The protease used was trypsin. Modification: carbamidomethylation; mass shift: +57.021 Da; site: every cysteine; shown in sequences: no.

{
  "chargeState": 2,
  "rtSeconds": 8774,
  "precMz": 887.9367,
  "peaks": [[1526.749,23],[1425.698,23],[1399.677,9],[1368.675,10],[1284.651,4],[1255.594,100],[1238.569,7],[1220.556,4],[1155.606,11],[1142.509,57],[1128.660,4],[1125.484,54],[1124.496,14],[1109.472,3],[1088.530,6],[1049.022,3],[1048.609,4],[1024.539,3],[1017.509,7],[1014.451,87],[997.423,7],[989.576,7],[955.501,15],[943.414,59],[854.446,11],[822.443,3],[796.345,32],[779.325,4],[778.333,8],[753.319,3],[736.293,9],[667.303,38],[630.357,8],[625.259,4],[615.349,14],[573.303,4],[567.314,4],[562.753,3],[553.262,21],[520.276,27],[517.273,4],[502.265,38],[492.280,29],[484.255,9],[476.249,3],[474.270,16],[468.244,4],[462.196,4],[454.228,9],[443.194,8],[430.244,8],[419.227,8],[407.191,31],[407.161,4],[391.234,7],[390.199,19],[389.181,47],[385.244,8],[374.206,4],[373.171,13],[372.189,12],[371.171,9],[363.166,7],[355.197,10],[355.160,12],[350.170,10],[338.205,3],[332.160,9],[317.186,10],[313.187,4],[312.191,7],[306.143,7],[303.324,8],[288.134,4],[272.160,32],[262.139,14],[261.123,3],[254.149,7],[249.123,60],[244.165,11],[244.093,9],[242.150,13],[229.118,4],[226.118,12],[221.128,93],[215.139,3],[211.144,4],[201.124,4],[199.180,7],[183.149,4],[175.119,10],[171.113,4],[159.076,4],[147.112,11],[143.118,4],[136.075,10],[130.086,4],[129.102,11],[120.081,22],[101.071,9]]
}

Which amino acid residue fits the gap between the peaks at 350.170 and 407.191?
The distance between the peaks is 57.021, which fits the residue mass of glycine (G), 57.021.

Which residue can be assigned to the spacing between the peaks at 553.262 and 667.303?
The peaks are 114.041 apart, matching asparagine (N) with residue mass 114.043.

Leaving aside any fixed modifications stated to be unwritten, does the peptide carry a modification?
Nope.

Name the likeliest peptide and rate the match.
TFTGIIQAFENYQDK 0.99

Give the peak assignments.
immonium Q 101.07 | immonium F 120.08 | y1-H2O 129.10 | y1-NH3 130.09 | immonium Y 136.08 | int GI-CO 143.12 | y1 147.11 | int TG 159.08 | int GI 171.11 | a2 221.13 | int IQ 242.15 | int EN 244.09 | b2 249.12 | int TGI-H2O 254.15 | y2 262.14 | int TGI 272.16 | int FTG-H2O 288.13 | int FTG 306.14 | int IQA 313.19 | b3-H2O 332.16 | b3 350.17 | y3-H2O 372.19 | y3-NH3 373.17 | int TGII 385.24 | b4-H2O 389.18 | y3 390.20 | b4 407.19 | int FTGI 419.23 | int AFEN 462.20 | a5 492.28 | b5-H2O 502.27 | b5 520.28 | y4 553.26 | y9-H2O 2+ 562.75 | b6-H2O 615.35 | y5 667.30 | y6-H2O 778.33 | y6-NH3 779.33 | y6 796.35 | y7 943.41 | y8-NH3 997.42 | y8 1014.45 | y9-H2O 1124.50 | y9-NH3 1125.48 | y9 1142.51 | y10-NH3 1238.57 | y10 1255.59 | y11 1368.68 | y12 1425.70 | y13 1526.75